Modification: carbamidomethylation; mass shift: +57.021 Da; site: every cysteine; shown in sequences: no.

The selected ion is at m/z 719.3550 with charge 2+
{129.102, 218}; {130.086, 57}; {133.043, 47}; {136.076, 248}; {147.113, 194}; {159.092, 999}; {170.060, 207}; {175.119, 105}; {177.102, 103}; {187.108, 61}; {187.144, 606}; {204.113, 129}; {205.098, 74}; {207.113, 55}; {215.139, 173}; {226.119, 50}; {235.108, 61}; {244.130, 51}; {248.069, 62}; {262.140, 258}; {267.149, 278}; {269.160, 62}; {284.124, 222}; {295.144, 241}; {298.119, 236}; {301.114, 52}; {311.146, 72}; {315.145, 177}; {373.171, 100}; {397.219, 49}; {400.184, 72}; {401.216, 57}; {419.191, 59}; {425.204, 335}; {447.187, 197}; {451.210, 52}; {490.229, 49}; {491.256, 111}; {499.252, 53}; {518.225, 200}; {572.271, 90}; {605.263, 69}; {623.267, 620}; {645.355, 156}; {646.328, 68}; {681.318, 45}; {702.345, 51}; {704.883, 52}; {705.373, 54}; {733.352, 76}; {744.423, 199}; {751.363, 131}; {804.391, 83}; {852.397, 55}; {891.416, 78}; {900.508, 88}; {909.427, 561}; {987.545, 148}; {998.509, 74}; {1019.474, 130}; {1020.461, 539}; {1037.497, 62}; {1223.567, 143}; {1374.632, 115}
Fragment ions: imm. Y = 136.08 | imm. W = 159.09 | a2 = 187.14 | YA-CO internal = 207.11 | b2 = 215.14 | YA internal = 235.11 | PGE internal = 284.12 | WQ internal = 315.15 | b3 = 401.22 | PGEY internal = 447.19 | PGEYA internal = 518.23 | y6-H2O = 605.26 | y6 = 623.27 | y7-H2O = 733.35 | y7 = 751.36 | y8 = 852.40 | y9-H2O = 891.42 | y9 = 909.43 | y10-H2O = 1019.47 | y10-NH3 = 1020.46 | y10 = 1037.50 | y11 = 1223.57
Suggested sequence: TLWQGTKPGEYAS - 0.99
Chemical formula: C65H96N16O21 | Calculated mass: 1436.6936 Da | Intensity explained: 54% | Backbone bonds with an ion: 6 of 12 | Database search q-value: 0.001 | Neutral mass: 1436.695 Da | Order not fixed by the main ion series: T1-L2, P8-S13

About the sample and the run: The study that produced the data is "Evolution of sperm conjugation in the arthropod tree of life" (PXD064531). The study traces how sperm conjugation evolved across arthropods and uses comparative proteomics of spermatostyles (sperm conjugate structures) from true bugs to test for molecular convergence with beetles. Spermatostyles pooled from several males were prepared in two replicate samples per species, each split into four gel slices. Experimental condition: organism: Cuerna striata; material: spermatostyles (pooled from several males); extract: SDS-PAGE gel slice, in-gel tryptic digest; fraction: gel slice 4. enzyme=trypsin. Mass spectrometer used: Orbitrap Fusion Lumos.